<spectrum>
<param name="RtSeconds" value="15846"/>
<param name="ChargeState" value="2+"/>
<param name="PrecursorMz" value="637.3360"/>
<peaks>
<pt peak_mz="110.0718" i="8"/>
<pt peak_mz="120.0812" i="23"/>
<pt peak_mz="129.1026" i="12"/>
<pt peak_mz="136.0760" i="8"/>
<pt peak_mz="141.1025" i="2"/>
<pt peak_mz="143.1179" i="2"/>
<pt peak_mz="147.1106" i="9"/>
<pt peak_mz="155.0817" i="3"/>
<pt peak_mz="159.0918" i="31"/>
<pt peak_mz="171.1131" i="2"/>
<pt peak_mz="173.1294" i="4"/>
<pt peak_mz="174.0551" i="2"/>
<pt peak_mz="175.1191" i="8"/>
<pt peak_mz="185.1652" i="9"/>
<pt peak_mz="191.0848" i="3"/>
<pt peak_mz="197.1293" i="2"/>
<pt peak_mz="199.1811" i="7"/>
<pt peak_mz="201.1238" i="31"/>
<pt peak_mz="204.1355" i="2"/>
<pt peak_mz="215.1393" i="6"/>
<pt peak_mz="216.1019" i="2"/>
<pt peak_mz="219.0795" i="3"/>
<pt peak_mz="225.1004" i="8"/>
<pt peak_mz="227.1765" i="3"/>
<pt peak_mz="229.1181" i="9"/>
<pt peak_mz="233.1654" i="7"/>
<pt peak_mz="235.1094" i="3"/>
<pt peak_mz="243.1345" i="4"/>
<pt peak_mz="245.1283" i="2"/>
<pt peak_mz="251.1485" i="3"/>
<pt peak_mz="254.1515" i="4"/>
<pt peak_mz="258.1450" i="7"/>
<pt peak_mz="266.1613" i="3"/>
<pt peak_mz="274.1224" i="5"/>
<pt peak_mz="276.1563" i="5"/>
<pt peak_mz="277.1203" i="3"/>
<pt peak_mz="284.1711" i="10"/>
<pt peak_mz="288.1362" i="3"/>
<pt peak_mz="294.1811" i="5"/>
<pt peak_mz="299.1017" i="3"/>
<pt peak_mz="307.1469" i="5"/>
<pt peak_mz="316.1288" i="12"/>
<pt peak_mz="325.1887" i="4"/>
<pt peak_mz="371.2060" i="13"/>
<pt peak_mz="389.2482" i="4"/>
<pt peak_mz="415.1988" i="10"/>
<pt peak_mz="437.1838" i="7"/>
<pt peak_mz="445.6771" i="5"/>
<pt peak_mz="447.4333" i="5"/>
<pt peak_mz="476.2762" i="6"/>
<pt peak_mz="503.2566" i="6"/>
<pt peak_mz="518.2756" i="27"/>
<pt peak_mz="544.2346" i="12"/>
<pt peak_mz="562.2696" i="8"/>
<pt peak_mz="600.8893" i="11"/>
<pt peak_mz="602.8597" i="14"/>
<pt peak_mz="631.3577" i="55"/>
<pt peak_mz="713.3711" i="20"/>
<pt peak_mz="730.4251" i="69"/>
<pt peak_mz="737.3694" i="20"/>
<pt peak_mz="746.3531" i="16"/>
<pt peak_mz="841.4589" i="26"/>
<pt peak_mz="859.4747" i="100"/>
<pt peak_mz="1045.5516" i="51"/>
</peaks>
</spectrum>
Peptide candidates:
- DLWEVLFSHK (99%)
Monoisotopic mass: 1272.6503 Da
Bond coverage: 8 of 9
Taxon: Toxoplasma gondii
Residues the ladder does not order: D1-L2
Peak annotations: [(110.0718, "imm H"), (120.0812, "imm F"), (129.1026, "y1-H2O"), (147.1106, "y1"), (159.0918, "imm W"), (201.1238, "a2"), (225.1004, "SH internal"), (229.1181, "b2"), (235.1094, "FS internal"), (266.1613, "y2-H2O"), (284.1711, "y2"), (288.1362, "WE-CO internal"), (316.1288, "WE internal"), (371.2060, "y3"), (415.1988, "b3"), (518.2756, "y4"), (544.2346, "b4"), (631.3577, "y5"), (730.4251, "y6"), (841.4589, "y7-H2O"), (859.4747, "y7"), (1045.5516, "y8")]

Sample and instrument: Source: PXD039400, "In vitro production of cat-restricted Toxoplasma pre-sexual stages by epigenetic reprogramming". Species listed for the study: Homo sapiens and Toxoplasma gondii RH. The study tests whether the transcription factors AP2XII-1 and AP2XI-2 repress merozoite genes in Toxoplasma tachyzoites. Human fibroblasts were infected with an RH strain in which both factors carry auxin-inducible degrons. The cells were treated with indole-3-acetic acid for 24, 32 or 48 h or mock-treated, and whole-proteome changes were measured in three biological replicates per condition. Sample details: strain: RH AP2XII-1 mAID / AP2XI-2 mAID; material: infected human foreskin fibroblast cells; genotype: AP2XII-1 and AP2XI-2 conditional double knockdown (auxin-inducible degron); treatment: indole-3-acetic acid (AP2 depletion); time: 48 h; medium: DMEM with 10% fetal bovine serum. Digestion of the proteins employed trypsin. Run on Q Exactive HF.